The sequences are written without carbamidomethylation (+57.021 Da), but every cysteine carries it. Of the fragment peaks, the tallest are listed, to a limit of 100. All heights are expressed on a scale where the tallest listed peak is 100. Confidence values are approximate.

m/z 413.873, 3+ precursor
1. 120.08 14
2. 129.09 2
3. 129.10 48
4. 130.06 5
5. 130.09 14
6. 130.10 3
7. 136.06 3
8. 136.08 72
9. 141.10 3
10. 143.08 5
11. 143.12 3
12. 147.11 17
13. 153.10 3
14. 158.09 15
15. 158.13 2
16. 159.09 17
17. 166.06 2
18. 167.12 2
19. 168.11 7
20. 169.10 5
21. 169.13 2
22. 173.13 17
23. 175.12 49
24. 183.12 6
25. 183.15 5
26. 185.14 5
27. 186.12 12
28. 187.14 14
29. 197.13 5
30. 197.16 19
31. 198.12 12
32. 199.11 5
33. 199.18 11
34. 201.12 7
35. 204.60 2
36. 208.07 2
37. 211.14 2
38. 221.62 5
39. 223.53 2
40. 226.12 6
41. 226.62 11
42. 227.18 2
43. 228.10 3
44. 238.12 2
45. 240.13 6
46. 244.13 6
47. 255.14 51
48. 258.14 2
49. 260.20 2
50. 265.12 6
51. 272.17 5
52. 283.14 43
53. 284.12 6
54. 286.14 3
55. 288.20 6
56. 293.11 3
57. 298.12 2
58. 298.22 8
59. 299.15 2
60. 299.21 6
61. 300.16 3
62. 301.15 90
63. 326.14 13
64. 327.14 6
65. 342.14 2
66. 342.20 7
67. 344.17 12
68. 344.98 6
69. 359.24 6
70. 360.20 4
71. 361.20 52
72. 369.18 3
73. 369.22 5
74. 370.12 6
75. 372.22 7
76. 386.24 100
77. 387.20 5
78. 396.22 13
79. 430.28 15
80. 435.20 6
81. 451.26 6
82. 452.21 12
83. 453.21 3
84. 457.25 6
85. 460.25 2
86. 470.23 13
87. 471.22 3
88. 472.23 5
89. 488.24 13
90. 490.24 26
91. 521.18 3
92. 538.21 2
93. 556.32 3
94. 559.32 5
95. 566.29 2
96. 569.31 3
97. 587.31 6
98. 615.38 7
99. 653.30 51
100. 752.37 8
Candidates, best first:
#1 KGNSTVYEWR - 0.99
Modifications: none
Monoisotopic mass: 1238.6044 Da
Intensity explained: 37%
Bond coverage: 8 of 9
Protein match: CDK5 regulatory subunit-associated protein 3 (Cdk5rap3, Q99LM2)
Location: 232-241
Taxon: Mus musculus
Peak assignments: 175.12 -> y1 | 361.20 -> y2 | 490.24 -> y3 | 653.30 -> y4 | 752.37 -> y5 | 186.12 -> b2 | 300.16 -> b3 | 387.20 -> b4 | 488.24 -> b5 | 587.31 -> b6 | 158.09 -> y1-NH3 | 344.17 -> y2-NH3 | 472.23 -> y3-H2O | 168.11 -> b2-H2O | 169.10 -> b2-NH3 | 283.14 -> b3-NH3 | 470.23 -> b5-H2O | 158.13 -> a2 | 272.17 -> a3 | 559.32 -> a6 | 136.08 -> imm. Y | 159.09 -> imm. W

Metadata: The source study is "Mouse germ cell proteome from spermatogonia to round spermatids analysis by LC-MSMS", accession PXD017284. Sample source (organism): Mus musculus. The sample: material: male germ cells; fraction: fraction 3. The proteins were cleaved with trypsin. Instrument: Q Exactive HF (fragmentation by HCD).